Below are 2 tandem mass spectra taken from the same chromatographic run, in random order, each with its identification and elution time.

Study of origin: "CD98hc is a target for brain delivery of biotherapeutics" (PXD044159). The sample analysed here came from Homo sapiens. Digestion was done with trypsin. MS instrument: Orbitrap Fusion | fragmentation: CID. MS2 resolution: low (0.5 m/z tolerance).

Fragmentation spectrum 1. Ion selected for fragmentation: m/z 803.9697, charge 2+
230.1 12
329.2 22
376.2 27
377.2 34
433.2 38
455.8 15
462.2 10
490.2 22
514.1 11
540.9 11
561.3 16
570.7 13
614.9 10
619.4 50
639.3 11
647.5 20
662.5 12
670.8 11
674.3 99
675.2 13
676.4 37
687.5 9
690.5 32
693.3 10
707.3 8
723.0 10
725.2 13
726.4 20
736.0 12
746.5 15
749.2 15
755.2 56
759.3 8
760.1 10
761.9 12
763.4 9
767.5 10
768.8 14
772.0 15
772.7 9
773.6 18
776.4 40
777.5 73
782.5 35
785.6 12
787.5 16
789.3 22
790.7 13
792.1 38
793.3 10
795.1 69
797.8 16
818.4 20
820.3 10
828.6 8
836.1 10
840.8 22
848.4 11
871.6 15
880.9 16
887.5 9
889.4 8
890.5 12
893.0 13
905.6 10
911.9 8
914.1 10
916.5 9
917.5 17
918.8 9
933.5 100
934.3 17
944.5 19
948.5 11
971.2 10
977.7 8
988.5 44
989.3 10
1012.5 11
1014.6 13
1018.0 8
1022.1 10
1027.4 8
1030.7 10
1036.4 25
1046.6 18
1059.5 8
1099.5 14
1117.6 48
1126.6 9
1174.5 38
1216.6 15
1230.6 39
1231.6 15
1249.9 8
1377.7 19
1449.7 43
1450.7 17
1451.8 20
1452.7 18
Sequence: (+229.16)-FIEAQDLQGK(+229.16) (probable)
Matched peaks:
376.2: y1
377.2: b1
433.2: y2
462.2: a2
490.2: b2
561.3: y3
619.4: b3
674.3: y4
675.2: y4 M+1
690.5: b4
789.3: y5
795.1: precursor-H2O^2
818.4: b5
917.5: y6
933.5: b6
934.3: b6 M+1
988.5: y7
989.3: y7 M+1
1046.6: b7
1099.5: y8-H2O
1117.6: y8
1174.5: b8
1230.6: y9
Elution time: 95.2 minutes

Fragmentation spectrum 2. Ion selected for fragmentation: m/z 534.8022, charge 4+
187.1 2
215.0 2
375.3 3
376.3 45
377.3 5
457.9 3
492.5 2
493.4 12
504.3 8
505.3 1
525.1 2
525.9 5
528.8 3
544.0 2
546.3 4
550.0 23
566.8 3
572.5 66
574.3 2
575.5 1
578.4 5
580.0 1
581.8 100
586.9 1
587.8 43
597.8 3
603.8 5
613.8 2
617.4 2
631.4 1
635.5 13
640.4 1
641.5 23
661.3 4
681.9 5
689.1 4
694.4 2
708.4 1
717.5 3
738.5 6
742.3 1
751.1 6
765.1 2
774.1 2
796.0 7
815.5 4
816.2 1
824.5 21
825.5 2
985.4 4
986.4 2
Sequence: DVLAQITELHQNLDGLK(+229.16) (confident)
Matched peaks:
215.0: b2
376.3: y1
377.3: y1 M+1
492.5: b9^2
546.3: y3
603.8: y14^3
635.5: y15-H2O^3
641.5: y15^3
661.3: y4
681.9: b12^2
738.5: b13^2
796.0: b14^2
815.5: b15-H2O^2
824.5: b15^2
Elution time: 150.8 minutes